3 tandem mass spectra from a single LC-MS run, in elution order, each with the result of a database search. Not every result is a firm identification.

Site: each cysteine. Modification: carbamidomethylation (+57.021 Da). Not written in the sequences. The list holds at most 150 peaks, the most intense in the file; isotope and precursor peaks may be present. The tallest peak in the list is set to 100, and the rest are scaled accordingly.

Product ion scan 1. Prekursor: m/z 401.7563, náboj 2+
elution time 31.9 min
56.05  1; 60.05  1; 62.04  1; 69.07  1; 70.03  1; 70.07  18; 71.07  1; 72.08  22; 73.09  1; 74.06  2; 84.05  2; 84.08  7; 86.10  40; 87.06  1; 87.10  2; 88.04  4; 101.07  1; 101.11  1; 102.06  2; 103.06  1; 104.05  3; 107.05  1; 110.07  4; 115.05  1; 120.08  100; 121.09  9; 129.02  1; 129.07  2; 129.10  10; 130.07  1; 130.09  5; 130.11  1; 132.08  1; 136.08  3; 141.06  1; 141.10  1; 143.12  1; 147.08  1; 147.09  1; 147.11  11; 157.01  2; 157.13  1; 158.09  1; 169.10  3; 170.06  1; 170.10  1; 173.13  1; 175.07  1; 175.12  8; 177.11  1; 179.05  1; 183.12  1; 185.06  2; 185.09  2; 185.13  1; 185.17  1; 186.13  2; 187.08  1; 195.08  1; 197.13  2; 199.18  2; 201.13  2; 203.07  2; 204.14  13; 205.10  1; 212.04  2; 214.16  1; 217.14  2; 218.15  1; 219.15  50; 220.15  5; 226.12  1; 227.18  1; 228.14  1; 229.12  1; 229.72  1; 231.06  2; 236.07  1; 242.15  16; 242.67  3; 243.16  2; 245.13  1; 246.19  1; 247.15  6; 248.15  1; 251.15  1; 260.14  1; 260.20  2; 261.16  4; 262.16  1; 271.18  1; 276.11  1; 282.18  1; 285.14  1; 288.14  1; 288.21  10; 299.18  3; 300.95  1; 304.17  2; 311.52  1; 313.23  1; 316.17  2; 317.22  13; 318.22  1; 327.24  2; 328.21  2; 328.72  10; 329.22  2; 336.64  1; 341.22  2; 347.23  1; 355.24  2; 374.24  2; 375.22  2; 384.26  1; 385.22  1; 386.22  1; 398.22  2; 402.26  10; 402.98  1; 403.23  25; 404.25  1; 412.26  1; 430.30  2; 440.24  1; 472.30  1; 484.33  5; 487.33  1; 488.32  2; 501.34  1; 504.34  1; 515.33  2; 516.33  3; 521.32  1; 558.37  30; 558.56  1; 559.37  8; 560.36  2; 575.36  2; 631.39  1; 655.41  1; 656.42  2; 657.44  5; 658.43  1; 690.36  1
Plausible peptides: no confident match
Neutral mass: 801.498 Da

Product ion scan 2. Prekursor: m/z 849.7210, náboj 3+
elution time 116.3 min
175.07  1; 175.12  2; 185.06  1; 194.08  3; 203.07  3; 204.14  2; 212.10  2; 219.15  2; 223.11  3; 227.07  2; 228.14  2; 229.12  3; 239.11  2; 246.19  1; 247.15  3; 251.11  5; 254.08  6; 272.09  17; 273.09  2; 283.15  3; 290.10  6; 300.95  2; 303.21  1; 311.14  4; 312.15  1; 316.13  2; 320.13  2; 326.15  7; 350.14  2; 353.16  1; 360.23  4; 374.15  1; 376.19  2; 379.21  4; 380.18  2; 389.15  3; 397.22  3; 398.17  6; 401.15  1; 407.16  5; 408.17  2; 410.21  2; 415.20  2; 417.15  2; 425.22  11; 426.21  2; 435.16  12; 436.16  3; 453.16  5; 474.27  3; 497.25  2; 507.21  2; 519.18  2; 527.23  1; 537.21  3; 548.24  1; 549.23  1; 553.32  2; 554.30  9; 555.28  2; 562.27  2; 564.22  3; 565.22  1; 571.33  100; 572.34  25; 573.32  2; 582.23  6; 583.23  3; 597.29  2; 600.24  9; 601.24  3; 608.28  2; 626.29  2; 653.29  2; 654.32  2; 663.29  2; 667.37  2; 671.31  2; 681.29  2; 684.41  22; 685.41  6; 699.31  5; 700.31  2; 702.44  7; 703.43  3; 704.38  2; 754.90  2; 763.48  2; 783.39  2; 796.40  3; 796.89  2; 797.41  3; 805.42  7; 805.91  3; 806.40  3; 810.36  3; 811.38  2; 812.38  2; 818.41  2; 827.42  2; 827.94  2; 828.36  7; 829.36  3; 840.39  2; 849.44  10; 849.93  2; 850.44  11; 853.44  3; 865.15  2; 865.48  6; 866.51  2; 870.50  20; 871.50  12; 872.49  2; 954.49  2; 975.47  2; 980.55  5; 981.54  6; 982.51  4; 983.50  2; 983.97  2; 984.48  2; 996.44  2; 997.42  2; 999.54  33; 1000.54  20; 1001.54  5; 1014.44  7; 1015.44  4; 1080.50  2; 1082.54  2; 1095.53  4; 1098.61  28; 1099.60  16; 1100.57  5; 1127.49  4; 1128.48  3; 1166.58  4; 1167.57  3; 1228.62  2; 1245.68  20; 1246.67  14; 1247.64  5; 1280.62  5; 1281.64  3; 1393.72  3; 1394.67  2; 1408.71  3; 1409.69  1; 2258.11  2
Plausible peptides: unknown
Neutral mass: 2546.141 Da

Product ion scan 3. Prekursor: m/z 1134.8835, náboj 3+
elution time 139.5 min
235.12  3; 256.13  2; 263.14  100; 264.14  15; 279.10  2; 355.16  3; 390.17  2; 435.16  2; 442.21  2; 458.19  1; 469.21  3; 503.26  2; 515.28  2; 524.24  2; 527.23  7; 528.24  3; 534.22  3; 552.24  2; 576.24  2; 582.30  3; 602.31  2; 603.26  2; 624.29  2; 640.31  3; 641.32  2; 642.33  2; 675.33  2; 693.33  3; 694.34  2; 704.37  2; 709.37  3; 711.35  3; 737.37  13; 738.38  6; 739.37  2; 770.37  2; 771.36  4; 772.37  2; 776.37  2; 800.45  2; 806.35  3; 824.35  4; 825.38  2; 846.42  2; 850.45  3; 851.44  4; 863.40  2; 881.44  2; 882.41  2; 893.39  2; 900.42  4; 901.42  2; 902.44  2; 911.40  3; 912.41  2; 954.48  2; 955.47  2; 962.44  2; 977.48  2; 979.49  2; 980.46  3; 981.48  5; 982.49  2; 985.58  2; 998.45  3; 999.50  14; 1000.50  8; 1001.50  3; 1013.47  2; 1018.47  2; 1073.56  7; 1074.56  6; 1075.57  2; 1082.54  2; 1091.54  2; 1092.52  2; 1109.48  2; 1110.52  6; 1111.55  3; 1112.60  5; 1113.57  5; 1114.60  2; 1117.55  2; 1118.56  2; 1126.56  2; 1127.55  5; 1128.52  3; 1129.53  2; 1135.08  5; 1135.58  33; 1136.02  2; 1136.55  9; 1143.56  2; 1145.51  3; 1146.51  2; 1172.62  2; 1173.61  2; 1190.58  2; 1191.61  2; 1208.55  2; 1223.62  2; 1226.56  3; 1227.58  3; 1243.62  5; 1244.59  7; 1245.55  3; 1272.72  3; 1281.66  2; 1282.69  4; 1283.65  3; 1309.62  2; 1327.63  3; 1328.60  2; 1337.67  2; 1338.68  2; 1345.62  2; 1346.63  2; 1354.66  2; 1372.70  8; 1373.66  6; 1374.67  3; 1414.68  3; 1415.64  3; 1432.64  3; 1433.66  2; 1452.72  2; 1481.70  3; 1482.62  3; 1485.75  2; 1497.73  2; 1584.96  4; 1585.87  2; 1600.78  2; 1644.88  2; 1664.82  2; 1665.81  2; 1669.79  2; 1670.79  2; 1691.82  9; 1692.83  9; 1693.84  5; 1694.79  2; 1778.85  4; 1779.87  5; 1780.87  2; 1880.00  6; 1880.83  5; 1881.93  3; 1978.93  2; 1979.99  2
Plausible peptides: unknown
Neutral mass: 3401.629 Da

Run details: The specimen is from Homo sapiens. Experimental condition: strain: HK-2; material: cells. Peptides were generated by digestion with trypsin. Recorded with HCD fragmentation (instrument: Q Exactive).